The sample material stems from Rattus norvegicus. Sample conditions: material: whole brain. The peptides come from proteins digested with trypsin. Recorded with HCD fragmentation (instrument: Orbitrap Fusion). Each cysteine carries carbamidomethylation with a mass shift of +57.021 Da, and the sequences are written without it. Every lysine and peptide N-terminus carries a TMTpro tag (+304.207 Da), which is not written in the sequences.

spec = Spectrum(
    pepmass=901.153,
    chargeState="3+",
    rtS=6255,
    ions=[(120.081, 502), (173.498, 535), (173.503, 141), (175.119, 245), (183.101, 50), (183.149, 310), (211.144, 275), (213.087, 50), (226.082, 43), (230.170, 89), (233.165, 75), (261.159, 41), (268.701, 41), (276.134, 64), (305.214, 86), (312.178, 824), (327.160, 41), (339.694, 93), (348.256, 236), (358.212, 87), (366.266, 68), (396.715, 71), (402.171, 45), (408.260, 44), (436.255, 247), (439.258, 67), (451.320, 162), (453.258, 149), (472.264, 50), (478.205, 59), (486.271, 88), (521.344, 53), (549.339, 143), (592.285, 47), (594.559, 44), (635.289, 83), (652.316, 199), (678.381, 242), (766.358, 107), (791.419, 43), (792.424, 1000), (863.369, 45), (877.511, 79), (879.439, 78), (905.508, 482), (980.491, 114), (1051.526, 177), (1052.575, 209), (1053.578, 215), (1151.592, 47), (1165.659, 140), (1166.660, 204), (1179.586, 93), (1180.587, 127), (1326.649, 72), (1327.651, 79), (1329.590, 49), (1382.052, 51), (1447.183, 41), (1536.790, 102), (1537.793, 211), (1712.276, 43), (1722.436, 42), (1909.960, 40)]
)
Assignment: MLENIFLPLFQATINPQDHR 99%
Modifications: only the fixed ones
Elemental formula: C117[13C]7H194N30[15N]2O33S
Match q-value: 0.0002
Protein's organism: Rattus norvegicus
Neutral mass: 2700.437 Da
Order not shown by the fragments: P8-L9, P16-D18
Explained peaks: 792.424 b4, 312.178 y2, 120.081 Imm-F, 905.508 b5, 183.149 internal-LP-CO, 211.144 internal-LP, 436.255 b1, 175.119 y1, 678.381 b3, 1053.578 b6 M+1, 1052.575 b6, 652.316 y5, 1051.526 y9, 549.339 b2, 1165.659 b7, 1180.587 y10 M+1, 980.491 y8, 766.358 y6, 1536.790 y13, 1179.586 y10, 486.271 internal-PLFQ, 358.212 internal-FLP, 305.214 tag ion, 635.289 y5-NH3, 877.511 a5, 1327.651 y11 M+1, 879.439 y7, 233.165 internal-IF-CO, 1326.649 y11, 276.134 internal-FQ, 478.205 internal-PQDH, 521.344 a2, 408.260 a1, 261.159 internal-IF